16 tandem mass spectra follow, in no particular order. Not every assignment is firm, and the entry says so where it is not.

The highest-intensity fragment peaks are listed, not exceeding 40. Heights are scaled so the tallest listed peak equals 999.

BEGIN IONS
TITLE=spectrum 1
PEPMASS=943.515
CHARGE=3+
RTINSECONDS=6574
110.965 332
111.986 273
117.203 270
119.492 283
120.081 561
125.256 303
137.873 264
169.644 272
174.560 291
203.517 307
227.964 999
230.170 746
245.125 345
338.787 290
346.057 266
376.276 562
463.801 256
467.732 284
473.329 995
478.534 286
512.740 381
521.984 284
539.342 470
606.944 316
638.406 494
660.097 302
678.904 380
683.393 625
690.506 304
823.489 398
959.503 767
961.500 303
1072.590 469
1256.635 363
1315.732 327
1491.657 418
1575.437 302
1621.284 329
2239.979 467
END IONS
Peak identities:
- 376.276: y1 +K(tmt)
- 539.342: y2 +Y
- 638.406: y3 +V
- 823.489: y5 +GQ
- 683.393: b5
- 959.503: b7 +FE
- 1072.590: b8 +L
- 120.081: immonium F
- 230.170: cleaved tag
Hits:
#1 (tmt)-DPAGIFELIEVVGNGTYGQVYK(tmt) isolated at M+1 (very likely, 85%)
Neutral mass: 2827.523 Da (M+1 peak)

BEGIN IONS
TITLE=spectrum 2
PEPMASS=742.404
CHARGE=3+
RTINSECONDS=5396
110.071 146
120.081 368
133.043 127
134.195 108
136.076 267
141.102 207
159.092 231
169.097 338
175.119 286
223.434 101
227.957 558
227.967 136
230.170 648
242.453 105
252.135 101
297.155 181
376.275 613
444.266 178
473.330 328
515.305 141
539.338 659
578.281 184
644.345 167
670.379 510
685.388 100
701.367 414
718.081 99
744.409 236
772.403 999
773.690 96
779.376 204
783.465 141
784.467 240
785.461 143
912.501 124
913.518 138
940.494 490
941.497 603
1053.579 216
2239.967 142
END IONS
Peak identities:
- 376.275: y1 +K(tmt)
- 539.338: y2 +Y
- 670.379: y3 +M
- 783.465: y4 +L
- 444.266: b2 +(tmt)-VD
- 515.305: b3 +A
- 644.345: b4 +E
- 701.367: b5 +G
- 772.403: b6 +A
- 940.494: b8 +PA
- 1053.579: b9 +L
- 744.409: a6
- 912.501: a8
- 141.102: internal AP-CO
- 169.097: internal AP
- 297.155: internal GAPA
- 133.043: immonium C(cam)
- 136.076: immonium Y
- 230.170: cleaved tag
- 784.467: y4 isotope
- 941.497: b8 isotope
Hits:
#1 (tmt)-VDAEGAPALLNC(cam)LMYK(tmt) isolated at M+2 (near certain, 99%)
Neutral mass: 2224.190 Da (M+2 peak)

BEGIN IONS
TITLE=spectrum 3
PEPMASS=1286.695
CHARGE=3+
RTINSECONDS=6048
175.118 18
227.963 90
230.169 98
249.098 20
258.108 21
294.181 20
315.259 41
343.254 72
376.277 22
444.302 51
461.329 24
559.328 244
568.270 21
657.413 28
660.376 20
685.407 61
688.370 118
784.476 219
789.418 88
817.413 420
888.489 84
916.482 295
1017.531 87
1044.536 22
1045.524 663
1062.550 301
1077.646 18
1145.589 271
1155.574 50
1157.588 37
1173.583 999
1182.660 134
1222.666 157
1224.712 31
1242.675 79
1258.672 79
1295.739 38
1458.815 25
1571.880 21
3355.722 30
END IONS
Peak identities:
- 175.118: y1 +R
- 1182.660: y12
- 1295.739: y13 +I
- 1458.815: y14 +Y
- 1571.880: y15 +L
- 685.407: b5
- 784.476: b6 +V
- 1077.646: b9 +PPV
- 1224.712: b10 +F
- 1145.589: y21-NH3²⁺
- 657.413: a5
- 230.169: cleaved tag
Hits:
#1 (tmt)-TPASVVPPVFPNDLQETTYLYIPNNAVGAIIGTR isolated at M+1 (likely, 75%)
#2 (tmt)-TPASVVPPVFPN(deam)DLQETTYLYIPNNAVGAIIGTR (long shot, 10%)
A deamidated peptide is hard to tell from a heavier isotope of the unmodified one.
Neutral mass: 3857.063 Da (M+1 peak)

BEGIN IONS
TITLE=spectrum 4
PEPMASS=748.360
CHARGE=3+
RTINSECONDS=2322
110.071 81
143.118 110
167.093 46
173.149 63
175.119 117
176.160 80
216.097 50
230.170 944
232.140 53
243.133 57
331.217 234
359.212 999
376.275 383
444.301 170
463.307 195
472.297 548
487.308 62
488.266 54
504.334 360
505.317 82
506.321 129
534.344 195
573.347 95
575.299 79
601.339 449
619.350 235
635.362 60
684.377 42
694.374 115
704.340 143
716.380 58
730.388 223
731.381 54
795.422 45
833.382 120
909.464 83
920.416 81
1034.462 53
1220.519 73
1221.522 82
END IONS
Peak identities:
- 376.275: y1 +K(tmt)
- 463.307: y2 +S
- 534.344: y3 +A
- 694.374: y4 +C(cam)
- 795.422: y5 +T
- 909.464: y6 +N
- 488.266: b3 +(tmt)-GSN
- 575.299: b4 +S
- 704.340: b5 +E
- 833.382: b6 +E
- 920.416: b7 +S
- 1034.462: b8 +N
- 1220.519: b10 +EG
- 230.170: cleaved tag
- 1221.522: b10 isotope
Hits:
#1 (tmt)-GSNSEESNEGINTC(cam)ASK(tmt) isolated at M+1 (near certain, 99%)
Neutral mass: 2242.058 Da (M+1 peak)

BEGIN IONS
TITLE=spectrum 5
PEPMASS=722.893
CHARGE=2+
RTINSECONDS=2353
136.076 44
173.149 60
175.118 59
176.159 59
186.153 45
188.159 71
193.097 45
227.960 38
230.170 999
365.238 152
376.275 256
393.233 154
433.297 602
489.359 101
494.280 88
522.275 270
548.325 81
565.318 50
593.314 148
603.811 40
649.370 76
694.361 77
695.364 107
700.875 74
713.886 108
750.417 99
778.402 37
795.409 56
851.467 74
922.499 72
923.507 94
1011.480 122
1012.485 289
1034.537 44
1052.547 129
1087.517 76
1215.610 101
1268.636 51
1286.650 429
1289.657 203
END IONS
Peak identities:
- 376.275: y1 +K(tmt)
- 433.297: y2 +G
- 548.325: y3 +D
- 649.370: y4 +T
- 750.417: y5 +T
- 851.467: y6 +T
- 922.499: y7 +A
- 393.233: b1 +(tmt)-Y
- 522.275: b2 +E
- 593.314: b3 +A
- 694.361: b4 +T
- 795.409: b5 +T
- 1011.480: b7 +TD
- 365.238: a1
- 494.280: a2
- 565.318: a3
- 136.076: immonium Y
- 230.170: cleaved tag
- 695.364: b4 isotope
- 923.507: y7 isotope
- 1012.485: b7 isotope
Hits:
#1 (tmt)-YEATTTDGK(tmt) isolated at M+1 (near certain, 99%)
Neutral mass: 1443.771 Da (M+1 peak)

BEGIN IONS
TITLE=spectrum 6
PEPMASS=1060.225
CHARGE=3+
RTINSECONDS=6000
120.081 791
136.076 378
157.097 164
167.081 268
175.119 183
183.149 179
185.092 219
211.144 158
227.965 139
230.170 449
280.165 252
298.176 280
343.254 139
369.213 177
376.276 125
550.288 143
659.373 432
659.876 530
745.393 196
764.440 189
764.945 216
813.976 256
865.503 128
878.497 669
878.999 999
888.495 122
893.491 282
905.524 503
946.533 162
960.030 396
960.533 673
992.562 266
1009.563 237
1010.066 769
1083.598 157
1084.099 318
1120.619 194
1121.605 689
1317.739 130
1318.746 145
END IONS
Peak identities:
- 550.288: y5
- 343.254: b1 +(tmt)-I
- 745.393: b5
- 1317.739: b9
- 659.373: b9²⁺
- 764.440: b11²⁺ +PI
- 813.976: b12²⁺ +V
- 878.497: b13²⁺ +E
- 960.030: b14²⁺ +Y
- 1009.563: b15²⁺ +V
- 280.165: internal PSL-H2O
- 298.176: internal PSL
- 369.213: internal PSLA
- 120.081: immonium F
- 136.076: immonium Y
- 230.170: cleaved tag
- 659.876: b9²⁺ isotope
- 764.945: b11²⁺ isotope
- 878.999: b13²⁺ isotope
- 960.533: b14²⁺ isotope
- 1318.746: b9 isotope
Hits:
#1 (tmt)-ISAEDSAGK(tmt)PIVEYVFFTSEPSLAY (very likely, 90%)
Neutral mass: 3177.653 Da | Specificity: one end was not made by the enzyme

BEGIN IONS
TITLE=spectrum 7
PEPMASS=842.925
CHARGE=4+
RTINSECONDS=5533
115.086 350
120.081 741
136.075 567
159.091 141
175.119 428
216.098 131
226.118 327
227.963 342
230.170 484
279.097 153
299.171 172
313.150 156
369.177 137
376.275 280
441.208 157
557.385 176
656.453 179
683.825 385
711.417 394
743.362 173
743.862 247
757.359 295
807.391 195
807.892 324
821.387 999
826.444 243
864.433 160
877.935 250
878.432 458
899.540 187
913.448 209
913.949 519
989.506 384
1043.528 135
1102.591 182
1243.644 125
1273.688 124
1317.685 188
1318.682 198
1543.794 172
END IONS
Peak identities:
- 175.119: y1 +R
- 711.417: y5
- 826.444: y6 +D
- 989.506: y7 +Y
- 1102.591: y8 +I
- 1317.685: y10 +SQ
- 683.825: b10²⁺
- 757.359: b11²⁺ +F
- 821.387: b12²⁺ +Q
- 877.935: b13²⁺ +I
- 913.448: b14²⁺ +A
- 216.098: internal QS
- 226.118: internal PQ
- 279.097: internal YD
- 313.150: internal PQS
- 441.208: internal PQSQ
- 120.081: immonium F
- 136.075: immonium Y
- 230.170: cleaved tag
- 878.432: b13²⁺ isotope
- 913.949: b14²⁺ isotope
- 1318.682: y10 isotope
Hits:
#1 (tmt)-SFGTEDRDTQFQIAPQSQIYDYILFR isolated at M+1 (very likely, 85%)
Neutral mass: 3367.671 Da (M+1 peak)

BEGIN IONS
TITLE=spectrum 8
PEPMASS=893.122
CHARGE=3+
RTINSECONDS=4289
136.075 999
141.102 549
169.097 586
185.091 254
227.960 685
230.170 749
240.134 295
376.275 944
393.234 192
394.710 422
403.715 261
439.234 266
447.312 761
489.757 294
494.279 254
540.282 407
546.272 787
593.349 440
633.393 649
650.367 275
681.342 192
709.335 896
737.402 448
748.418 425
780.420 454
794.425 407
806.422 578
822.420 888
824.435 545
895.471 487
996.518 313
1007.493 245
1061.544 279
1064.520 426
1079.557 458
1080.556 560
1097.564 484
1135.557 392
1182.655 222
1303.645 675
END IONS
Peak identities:
- 376.275: y1 +K(tmt)
- 447.312: y2 +A
- 633.393: y3 +W
- 748.418: y4 +D
- 1007.493: y7 +GSD
- 1064.520: y8 +G
- 1135.557: y9 +A
- 1303.645: y11 +PA
- 393.234: b1 +(tmt)-Y
- 494.279: b2 +T
- 593.349: b3 +V
- 650.367: b4 +G
- 737.402: b5 +S
- 824.435: b6 +S
- 895.471: b7 +A
- 996.518: b8 +T
- 1097.564: b9 +T
- 806.422: b6-H2O
- 1079.557: b9-H2O
- 141.102: internal PA-CO
- 169.097: internal PA
- 240.134: internal PAA
- 136.075: immonium Y
- 230.170: cleaved tag
- 1080.556: b9-H2O isotope
Hits:
#1 (tmt)-YTVGSSATTLYPAAGGSDDWAK(tmt) isolated at M+1 (near certain, 99%)
Neutral mass: 2676.344 Da (M+1 peak)

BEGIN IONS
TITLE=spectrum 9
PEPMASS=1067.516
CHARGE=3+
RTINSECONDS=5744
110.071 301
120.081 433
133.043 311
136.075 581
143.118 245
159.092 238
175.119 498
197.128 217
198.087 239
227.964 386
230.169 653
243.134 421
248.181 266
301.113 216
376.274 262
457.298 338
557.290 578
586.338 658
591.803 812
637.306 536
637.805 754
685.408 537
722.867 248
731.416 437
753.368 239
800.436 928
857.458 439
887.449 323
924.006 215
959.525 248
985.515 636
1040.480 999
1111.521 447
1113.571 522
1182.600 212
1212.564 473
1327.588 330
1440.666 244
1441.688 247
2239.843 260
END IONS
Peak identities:
- 175.119: y1 +R
- 753.368: y6
- 1040.480: y9 +GTE
- 1111.521: y10 +A
- 1212.564: y11 +T
- 1327.588: y12 +D
- 1440.666: y13 +L
- 457.298: b2 +(tmt)-QV
- 586.338: b3 +E
- 685.408: b4 +V
- 800.436: b5 +D
- 857.458: b6 +G
- 985.515: b7 +Q
- 1113.571: b8 +Q
- 243.134: internal LE
- 301.113: internal DGQ
- 120.081: immonium F
- 133.043: immonium C(cam)
- 230.169: cleaved tag
Hits:
#1 (tmt)-QVEVDGQQC(cam)MLEILDTAGTEQFTAMR isolated at M+1 (near certain, 99%)
Neutral mass: 3199.526 Da (M+1 peak)

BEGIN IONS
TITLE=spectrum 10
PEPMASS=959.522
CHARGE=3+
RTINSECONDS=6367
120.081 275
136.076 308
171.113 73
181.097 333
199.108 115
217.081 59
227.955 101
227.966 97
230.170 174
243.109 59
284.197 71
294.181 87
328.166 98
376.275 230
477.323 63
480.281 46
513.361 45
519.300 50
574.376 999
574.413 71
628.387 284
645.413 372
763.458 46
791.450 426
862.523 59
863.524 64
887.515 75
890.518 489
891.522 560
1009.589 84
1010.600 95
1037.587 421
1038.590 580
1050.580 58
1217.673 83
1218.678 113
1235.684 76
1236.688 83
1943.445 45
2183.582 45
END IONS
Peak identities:
- 376.275: y1 +K(tmt)
- 477.323: y2 +T
- 574.376: y3 +P
- 645.413: y4 +A
- 887.515: y6 +NQ
- 1050.580: y7 +Y
- 513.361: b3 +(tmt)-GLL
- 628.387: b4 +D
- 791.450: b5 +Y
- 890.518: b6 +V
- 1037.587: b7 +F
- 1235.684: b9 +PT
- 1217.673: b9-H2O
- 763.458: a5
- 862.523: a6
- 1009.589: a7
- 171.113: internal PT-CO
- 181.097: internal PT-H2O
- 199.108: internal PT
- 217.081: internal SE
- 243.109: internal NQ
- 120.081: immonium F
- 136.076: immonium Y
- 230.170: cleaved tag
- 863.524: a6 isotope
- 1010.600: a7 isotope
- 1218.678: b9-H2O isotope
- 1236.688: b9 isotope
Hits:
#1 (tmt)-GLLDYVFPTIVSEYYNQAPTK(tmt) (near certain, 99%)
Neutral mass: 2875.544 Da | Specificity: one end was not made by the enzyme

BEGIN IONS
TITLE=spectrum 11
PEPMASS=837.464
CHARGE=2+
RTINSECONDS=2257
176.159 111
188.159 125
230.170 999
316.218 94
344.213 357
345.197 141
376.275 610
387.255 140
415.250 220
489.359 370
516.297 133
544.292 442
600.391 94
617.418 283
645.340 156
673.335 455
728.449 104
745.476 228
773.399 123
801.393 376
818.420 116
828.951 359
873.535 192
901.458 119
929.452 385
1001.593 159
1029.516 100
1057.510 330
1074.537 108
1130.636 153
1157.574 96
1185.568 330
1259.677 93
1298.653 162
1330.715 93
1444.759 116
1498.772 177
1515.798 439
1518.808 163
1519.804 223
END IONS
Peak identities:
- 376.275: y1 +K(tmt)
- 489.359: y2 +L
- 617.418: y3 +Q
- 745.476: y4 +Q
- 873.535: y5 +Q
- 1001.593: y6 +Q
- 1130.636: y7 +E
- 1259.677: y8 +Q(deam)
- 1330.715: y9 +A
- 344.213: b1 +(tmt)-N
- 415.250: b2 +A
- 544.292: b3 +Q(deam)
- 673.335: b4 +E
- 801.393: b5 +Q
- 929.452: b6 +Q
- 1057.510: b7 +Q
- 1185.568: b8 +Q
- 1298.653: b9 +L
- 600.391: y3-NH3
- 728.449: y4-NH3
- 316.218: a1
- 387.255: a2
- 516.297: a3
- 645.340: a4
- 773.399: a5
- 901.458: a6
- 1029.516: a7
- 1157.574: a8
- 828.951: precursor-NH3²⁺
- 230.170: cleaved tag
Hits:
#1 (tmt)-NAQ(deam)EQQQQLK(tmt) (near certain, 99%)
Neutral mass: 1672.913 Da

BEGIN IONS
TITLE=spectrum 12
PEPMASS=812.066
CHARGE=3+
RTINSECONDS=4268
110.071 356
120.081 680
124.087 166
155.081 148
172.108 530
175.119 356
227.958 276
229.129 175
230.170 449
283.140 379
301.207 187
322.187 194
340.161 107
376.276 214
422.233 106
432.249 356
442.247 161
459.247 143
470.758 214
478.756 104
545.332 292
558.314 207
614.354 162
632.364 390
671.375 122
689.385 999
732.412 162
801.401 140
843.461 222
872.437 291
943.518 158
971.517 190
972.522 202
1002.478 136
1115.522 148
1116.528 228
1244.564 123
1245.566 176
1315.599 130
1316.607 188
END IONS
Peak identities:
- 175.119: y1 +R
- 322.187: y2 +F
- 459.247: y3 +H
- 558.314: y4 +V
- 801.401: y6 +NE
- 872.437: y7 +A
- 1115.522: y9 +NE
- 1244.564: y10 +E
- 1315.599: y11 +A
- 301.207: b1 +(tmt)-A
- 432.249: b2 +M
- 545.332: b3 +L
- 632.364: b4 +S
- 689.385: b5 +G
- 843.461: b7 +PG
- 971.517: b8 +Q
- 614.354: b4-H2O
- 671.375: b5-H2O
- 943.518: a8
- 155.081: internal GP
- 283.140: internal PGQ
- 340.161: internal GPGQ
- 110.071: immonium H
- 120.081: immonium F
- 230.170: cleaved tag
- 972.522: b8 isotope
- 1116.528: y9 isotope
- 1245.566: y10 isotope
- 1316.607: y11 isotope
Hits:
#1 (tmt)-AMLSGPGQFAENEANEVHFR isolated at M+1 (near certain, 99%)
Neutral mass: 2433.176 Da (M+1 peak)

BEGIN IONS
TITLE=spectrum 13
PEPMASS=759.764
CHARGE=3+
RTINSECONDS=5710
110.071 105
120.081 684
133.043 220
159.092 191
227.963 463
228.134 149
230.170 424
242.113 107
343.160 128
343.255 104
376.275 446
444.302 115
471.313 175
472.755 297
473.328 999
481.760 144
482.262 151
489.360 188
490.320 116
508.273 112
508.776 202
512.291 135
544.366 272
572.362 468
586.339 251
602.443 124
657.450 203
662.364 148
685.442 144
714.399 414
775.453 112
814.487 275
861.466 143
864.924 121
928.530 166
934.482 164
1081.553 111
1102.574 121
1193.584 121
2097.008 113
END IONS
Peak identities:
- 376.275: y1 +K(tmt)
- 473.328: y2 +P
- 544.366: y3 +A
- 657.450: y4 +L
- 471.313: b3 +(tmt)-AAV
- 586.339: b4 +D
- 714.399: b5 +Q
- 861.466: b6 +F
- 1193.584: b9 +TAC(cam)
- 343.160: internal VDQ
- 120.081: immonium F
- 133.043: immonium C(cam)
- 230.170: cleaved tag
Hits:
#1 (tmt)-AAVDQFTAC(cam)IALELAPK(tmt) isolated at M+1 (near certain, 99%)
Neutral mass: 2276.270 Da (M+1 peak)

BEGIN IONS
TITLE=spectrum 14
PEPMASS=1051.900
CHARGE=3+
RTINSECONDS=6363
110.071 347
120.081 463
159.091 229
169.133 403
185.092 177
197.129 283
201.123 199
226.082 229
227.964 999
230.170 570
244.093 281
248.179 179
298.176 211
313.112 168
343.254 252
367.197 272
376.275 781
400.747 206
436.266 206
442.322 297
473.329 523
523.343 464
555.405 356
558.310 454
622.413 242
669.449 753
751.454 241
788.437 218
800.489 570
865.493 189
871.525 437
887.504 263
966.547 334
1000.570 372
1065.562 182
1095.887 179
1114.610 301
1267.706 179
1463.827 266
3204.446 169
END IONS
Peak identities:
- 376.275: y1 +K(tmt)
- 523.343: y2 +F
- 622.413: y3 +V
- 751.454: y4 +E
- 865.493: y5 +N
- 966.547: y6 +T
- 1267.706: y9 +TSI
- 1463.827: y11 +PV
- 343.254: b1 +(tmt)-L
- 442.322: b2 +V
- 555.405: b3 +L
- 669.449: b4 +N
- 800.489: b5 +M
- 871.525: b6 +A
- 1000.570: b7 +E
- 1114.610: b8 +N
- 169.133: internal PV-CO
- 197.129: internal PV
- 201.123: internal VT
- 226.082: internal EN-H2O
- 244.093: internal EN
- 298.176: internal PVT
- 120.081: immonium F
- 230.170: cleaved tag
Hits:
#1 (tmt)-LVLNMAENLDQSMPVTSITNEVFK(tmt) isolated at M+2 (near certain, 99%)
Neutral mass: 3152.678 Da (M+2 peak)

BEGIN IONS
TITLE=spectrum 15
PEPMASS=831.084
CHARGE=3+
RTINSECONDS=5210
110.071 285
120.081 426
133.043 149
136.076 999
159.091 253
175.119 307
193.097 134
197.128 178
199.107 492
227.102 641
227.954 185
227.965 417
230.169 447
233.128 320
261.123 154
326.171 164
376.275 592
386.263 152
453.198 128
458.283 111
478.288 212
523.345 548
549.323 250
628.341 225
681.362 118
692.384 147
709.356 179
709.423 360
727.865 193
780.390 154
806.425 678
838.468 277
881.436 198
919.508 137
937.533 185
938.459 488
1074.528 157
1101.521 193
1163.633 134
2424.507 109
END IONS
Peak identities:
- 376.275: y1 +K(tmt)
- 523.345: y2 +F
- 709.423: y3 +W
- 838.468: y4 +E
- 937.533: y5 +V
- 1163.633: y7 +PE
- 478.288: b2 +(tmt)-FT
- 549.323: b3 +A
- 709.356: b4 +C(cam)
- 780.390: b5 +A
- 881.436: b6 +T
- 938.459: b7 +G
- 1101.521: b8 +Y
- 681.362: a4
- 199.107: internal PE-CO
- 227.102: internal PE
- 233.128: internal YP-CO
- 261.123: internal YP
- 326.171: internal PEV
- 453.198: internal PEPE
- 120.081: immonium F
- 133.043: immonium C(cam)
- 136.076: immonium Y
- 159.091: immonium W
- 230.169: cleaved tag
Hits:
#1 (tmt)-FTAC(cam)ATGYPEPEVEWFK(tmt) isolated at M+1 (near certain, 99%)
Neutral mass: 2490.230 Da (M+1 peak)

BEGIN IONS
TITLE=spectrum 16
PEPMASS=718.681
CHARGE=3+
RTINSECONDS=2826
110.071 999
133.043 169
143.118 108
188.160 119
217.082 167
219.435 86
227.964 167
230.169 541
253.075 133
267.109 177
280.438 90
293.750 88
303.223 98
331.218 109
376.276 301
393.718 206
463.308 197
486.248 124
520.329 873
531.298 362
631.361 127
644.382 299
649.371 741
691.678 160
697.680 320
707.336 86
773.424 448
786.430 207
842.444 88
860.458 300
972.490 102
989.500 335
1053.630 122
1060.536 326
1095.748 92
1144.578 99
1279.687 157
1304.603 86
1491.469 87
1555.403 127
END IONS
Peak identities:
- 376.276: y1 +K(tmt)
- 463.308: y2 +S
- 520.329: y3 +G
- 649.371: y4 +E
- 786.430: y5 +H
- 393.718: y5²⁺
- 331.218: b1 +(tmt)-T
- 531.298: b3 +AE
- 644.382: b4 +L
- 773.424: b5 +E
- 860.458: b6 +S
- 989.500: b7 +E
- 1060.536: b8 +A
- 631.361: y4-H2O
- 842.444: b6-H2O
- 303.223: a1
- 217.082: internal ES
- 267.109: internal HE
- 110.071: immonium H
- 133.043: immonium C(cam)
- 230.169: cleaved tag
Hits:
#1 (tmt)-TAELESEAM(ox)C(cam)HEGSK(tmt) isolated at M+1 (near certain, 99%)
Neutral mass: 2153.021 Da (M+1 peak)

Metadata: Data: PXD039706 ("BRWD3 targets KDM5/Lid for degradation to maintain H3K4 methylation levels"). Taxonomy: Drosophila melanogaster. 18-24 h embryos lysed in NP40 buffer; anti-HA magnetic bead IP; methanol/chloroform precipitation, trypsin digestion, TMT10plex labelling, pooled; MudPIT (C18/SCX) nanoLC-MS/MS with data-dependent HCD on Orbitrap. Sample details: material: embryos; time: 18-24 h after egg laying; extract: anti-HA immunoprecipitation; mixed conditions: BRWD3-HA IP and Oregon-R control IP, 3 replicates each. Peptides were produced with trypsin as the protease. Precursors were fragmented using HCD; instrument: Orbitrap Fusion.